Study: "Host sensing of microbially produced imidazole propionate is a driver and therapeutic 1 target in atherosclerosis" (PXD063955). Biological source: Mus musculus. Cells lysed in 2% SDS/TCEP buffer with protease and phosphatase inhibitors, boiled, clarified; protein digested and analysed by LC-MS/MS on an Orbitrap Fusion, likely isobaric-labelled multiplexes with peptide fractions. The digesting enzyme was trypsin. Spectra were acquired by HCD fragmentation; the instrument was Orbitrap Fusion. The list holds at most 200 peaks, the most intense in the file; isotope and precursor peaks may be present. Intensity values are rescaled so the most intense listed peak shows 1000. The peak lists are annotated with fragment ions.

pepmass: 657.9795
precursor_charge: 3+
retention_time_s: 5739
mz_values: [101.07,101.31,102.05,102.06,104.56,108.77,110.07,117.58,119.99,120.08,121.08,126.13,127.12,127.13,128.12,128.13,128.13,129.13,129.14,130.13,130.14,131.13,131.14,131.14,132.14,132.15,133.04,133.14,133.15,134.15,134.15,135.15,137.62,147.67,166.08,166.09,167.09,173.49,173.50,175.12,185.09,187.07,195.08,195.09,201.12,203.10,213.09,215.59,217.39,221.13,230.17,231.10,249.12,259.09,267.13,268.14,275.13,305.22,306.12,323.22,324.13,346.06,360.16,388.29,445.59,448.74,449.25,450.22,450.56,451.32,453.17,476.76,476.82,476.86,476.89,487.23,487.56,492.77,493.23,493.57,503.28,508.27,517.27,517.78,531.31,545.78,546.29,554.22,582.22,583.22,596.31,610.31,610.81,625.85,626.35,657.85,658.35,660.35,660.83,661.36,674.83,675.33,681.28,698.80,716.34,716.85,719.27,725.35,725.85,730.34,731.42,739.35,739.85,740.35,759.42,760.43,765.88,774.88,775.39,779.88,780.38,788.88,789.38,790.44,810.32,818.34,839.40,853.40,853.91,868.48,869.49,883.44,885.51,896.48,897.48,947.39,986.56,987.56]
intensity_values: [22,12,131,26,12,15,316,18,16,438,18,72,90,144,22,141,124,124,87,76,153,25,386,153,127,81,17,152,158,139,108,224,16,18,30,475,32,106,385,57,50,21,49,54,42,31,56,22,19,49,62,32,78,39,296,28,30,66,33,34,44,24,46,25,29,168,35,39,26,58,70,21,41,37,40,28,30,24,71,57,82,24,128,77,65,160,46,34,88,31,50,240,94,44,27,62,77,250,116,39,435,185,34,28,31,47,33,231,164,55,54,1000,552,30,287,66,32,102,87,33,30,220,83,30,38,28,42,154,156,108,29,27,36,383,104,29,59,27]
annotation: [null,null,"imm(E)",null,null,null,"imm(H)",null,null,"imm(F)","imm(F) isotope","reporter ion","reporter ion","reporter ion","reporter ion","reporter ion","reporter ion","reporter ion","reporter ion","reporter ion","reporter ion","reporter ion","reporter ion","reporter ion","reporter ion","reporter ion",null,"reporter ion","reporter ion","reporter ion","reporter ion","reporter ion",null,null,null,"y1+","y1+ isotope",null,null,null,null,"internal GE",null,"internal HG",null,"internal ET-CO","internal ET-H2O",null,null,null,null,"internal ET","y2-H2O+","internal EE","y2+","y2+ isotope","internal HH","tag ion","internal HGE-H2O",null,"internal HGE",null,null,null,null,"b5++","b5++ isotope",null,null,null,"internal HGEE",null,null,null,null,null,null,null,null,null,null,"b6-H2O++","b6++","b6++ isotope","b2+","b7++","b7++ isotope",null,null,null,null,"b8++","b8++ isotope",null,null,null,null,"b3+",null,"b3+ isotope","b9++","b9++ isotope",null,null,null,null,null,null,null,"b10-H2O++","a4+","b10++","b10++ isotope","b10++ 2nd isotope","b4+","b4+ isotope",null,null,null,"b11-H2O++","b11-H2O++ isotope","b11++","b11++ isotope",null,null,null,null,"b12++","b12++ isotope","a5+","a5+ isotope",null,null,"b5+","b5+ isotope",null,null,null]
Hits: {"(+304.21)-PEEVHHGEEEVETF": 0.99}
Mods: a TMTpro tag on the N-terminus
Elemental formula: C80[13C]7H127N19[15N]2O31
Error: -0.8 ppm
Cleavages seen: 12 of 13
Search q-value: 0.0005
From protein: Heat shock protein HSP 90-beta (Hsp90ab1, P11499)
Taxon: Mus musculus
Measured neutral mass: 1970.917 Da
Termini: one end was not made by the enzyme